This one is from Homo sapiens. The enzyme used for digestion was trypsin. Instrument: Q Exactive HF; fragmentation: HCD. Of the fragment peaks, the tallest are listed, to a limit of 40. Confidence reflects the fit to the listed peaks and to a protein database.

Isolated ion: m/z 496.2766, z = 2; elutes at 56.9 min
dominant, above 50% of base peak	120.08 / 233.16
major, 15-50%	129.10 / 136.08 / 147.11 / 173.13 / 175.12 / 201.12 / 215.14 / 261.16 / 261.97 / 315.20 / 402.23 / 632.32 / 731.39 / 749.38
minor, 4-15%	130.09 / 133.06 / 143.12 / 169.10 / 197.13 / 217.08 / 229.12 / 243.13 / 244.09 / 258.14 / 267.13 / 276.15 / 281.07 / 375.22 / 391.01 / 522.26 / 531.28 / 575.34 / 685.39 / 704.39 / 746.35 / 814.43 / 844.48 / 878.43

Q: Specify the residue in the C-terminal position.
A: The residue is lysine (K).

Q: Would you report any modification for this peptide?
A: Nope.

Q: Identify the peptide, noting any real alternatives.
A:
#1 FLVTESPAK, 99%

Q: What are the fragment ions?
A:
  120.08 imm F
  233.16 a2
  731.39 y7
  315.20 y3
  261.16 b2
  632.32 y6
  147.11 y1
  129.10 y1-H2O
  402.23 y4
  201.12 y2-NH3
  130.09 y1-NH3
  531.28 y5
  169.10 PA internal
  844.48 y8
  217.08 ES internal
Apparently also in the isolation window: LENLM(+15.99)LDK, charge 2, m/z 496.26; its peaks: b2 243.13, y3 375.22, y4 522.26, y6 749.38, y7 878.43